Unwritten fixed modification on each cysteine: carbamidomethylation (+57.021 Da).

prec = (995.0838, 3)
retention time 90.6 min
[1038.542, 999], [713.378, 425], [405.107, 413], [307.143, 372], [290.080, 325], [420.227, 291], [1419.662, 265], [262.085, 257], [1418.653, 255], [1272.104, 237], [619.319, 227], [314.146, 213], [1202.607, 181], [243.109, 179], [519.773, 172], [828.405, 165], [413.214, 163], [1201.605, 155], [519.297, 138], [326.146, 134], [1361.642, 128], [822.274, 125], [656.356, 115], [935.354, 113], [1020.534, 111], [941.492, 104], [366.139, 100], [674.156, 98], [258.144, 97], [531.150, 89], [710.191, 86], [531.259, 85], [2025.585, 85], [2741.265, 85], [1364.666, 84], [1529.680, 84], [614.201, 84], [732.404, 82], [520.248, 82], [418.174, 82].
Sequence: CEDCGSLLSEGDNQGCYPLDGHVLCK (0.99)
Modifications: only the fixed ones | Chemical formula: C120H187N35O46S4 | Calculated monoisotopic mass: 2982.2252 Da | Intensity explained: 78% | Bonds covered: 15 of 25 | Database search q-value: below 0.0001 | Protein match: LIM domain containing preferred translocation partner in lipoma (lpp, A0A8C4HKB3) | Protein positions: 525-550 | Observed mass: 2982.230 Da
Matched peaks: 1038.542 -> y9, 713.378 -> y6, 405.107 -> b3, 307.143 -> y2, 290.080 -> b2, 420.227 -> y3, 1419.662 -> y12 M+1, 262.085 -> a2, 1418.653 -> y12, 619.319 -> int PLDGHV, 1202.607 -> y10 M+1, 243.109 -> int NQ, 519.773 -> y9++, 828.405 -> y7, 1201.605 -> y10, 519.297 -> y4, 1361.642 -> y11, 822.274 -> b7, 656.356 -> y5, 935.354 -> b8, 1020.534 -> y9-H2O, 941.492 -> y8, 258.144 -> int GSL, 1529.680 -> y13-NH3, 520.248 -> int PLDGH, 418.174 -> int CGSL

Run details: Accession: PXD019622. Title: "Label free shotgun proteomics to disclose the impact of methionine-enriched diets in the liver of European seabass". Sample organism: Dicentrarchus labrax. The sample was digested using trypsin. The data come from Q Exactive.